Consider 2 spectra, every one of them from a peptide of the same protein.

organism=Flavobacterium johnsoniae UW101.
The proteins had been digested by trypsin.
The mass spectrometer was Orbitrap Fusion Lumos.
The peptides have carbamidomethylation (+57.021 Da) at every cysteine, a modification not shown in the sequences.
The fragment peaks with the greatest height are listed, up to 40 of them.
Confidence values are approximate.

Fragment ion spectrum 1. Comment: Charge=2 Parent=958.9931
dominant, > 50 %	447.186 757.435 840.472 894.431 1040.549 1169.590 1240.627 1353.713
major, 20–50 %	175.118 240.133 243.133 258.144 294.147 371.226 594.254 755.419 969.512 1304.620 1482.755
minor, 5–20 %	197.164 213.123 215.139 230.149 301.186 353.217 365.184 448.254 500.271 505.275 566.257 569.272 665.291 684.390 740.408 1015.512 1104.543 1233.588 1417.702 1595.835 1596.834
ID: KEIELAEAEM[+15.9949]PGLMALR
Confidence: high, 99%
Close rivals: none in contention
Annotated peaks: y12-CH4SO 1240.63, y11-CH4SO 1169.59, y7 757.44, y10-CH4SO 1040.55, y13-CH4SO 1353.71, y8-CH4SO 840.47, y14-CH4SO 1482.76, b2-H2O 240.13, y1 175.12, y9-CH4SO 969.51, b3 371.23, y12 1304.62, b2 258.14, b3-H2O 353.22, y15-CH4SO M+1 1596.83, y9-H2O 1015.51, y11 1233.59, y15-CH4SO 1595.84, y10 1104.54, b4 500.27, y7-NH3 740.41, b6 684.39, y13 1417.70, a2 230.15

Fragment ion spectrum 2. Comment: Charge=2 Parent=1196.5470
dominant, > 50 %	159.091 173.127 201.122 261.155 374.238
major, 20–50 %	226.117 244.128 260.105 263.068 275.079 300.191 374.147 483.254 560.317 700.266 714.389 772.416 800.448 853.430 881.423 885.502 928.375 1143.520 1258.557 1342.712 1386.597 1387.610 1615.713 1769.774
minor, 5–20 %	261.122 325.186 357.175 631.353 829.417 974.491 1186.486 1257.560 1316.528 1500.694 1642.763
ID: TVVCNIGHFDNEIDM[+15.9949]AWLNK
Confidence: high, 99%
Close rivals: none in contention
Annotated peaks: y2 261.16, b2 201.12, immonium W 159.09, a2 173.13, y3 374.24, y4 560.32, int CN 275.08, b3 300.19, y2-NH3 244.13, b12 M+1 1387.61, int VC 260.11, int VCN 374.15, b10 1143.52, int DM[+15.9949] 263.07, b12 1386.60, b8 881.42, b11 M+1 1258.56, y6-CH4SO 714.39, a8 853.43, int NEI 357.18, y7-CH4SO 829.42, y5 631.35, b11 1257.56

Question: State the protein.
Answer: Adenosylhomocysteinase (ahcY, A5FJK3).

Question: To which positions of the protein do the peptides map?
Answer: KEIELAEAEMPGLMALR (24-40), TVVCNIGHFDNEIDMAWLNK (300-319).

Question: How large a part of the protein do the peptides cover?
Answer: 37 of the 438 residues, or 8%.